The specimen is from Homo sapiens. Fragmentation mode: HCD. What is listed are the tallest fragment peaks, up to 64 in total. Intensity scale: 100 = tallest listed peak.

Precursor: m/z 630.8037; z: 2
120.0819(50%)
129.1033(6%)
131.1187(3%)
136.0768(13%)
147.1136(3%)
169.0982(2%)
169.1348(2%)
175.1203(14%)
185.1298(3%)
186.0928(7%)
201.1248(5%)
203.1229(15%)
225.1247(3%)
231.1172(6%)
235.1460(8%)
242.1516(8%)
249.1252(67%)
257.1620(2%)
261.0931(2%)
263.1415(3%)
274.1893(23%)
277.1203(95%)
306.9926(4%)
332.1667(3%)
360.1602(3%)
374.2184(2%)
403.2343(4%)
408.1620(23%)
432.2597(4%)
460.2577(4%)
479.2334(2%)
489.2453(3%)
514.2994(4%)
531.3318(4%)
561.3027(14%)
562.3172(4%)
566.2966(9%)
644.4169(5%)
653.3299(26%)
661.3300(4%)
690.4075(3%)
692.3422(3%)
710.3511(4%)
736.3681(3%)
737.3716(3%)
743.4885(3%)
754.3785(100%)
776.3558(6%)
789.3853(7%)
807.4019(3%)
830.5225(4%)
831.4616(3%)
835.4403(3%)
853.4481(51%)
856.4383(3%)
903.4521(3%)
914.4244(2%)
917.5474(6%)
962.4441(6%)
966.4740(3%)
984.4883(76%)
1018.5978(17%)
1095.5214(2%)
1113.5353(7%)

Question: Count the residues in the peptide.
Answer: Peptide length = 10 residues.

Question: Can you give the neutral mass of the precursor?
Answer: 1259.593 Da, found by subtracting 1.00728 from the m/z and multiplying the difference by 2.

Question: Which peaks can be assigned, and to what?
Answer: 754.3785 y6, 277.1203 b2, 984.4883 y8, 249.1252 a2, 853.4481 y7, 120.0819 imm(F), 653.3299 y5, 408.1620 b3, 274.1893 y2, 203.1229 internal MV-CO, 175.1203 y1, 136.0768 imm(Y), 566.2966 y4, 1113.5353 y9, 231.1172 internal MV, 201.1248 internal VT, 403.2343 y3, 966.4740 y8-H2O, 332.1667 internal MVT, 835.4403 y7-H2O, 736.3681 y6-H2O, 360.1602 internal EMV, 1095.5214 y9-H2O, 257.1620 y2-NH3, 261.0931 internal EM

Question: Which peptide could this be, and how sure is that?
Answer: FEMVTSYEVR - 0.99

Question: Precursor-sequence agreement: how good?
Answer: The calculated m/z equals 630.8001; accordingly, the error equals +5.7 ppm.

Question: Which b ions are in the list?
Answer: b2 and b3.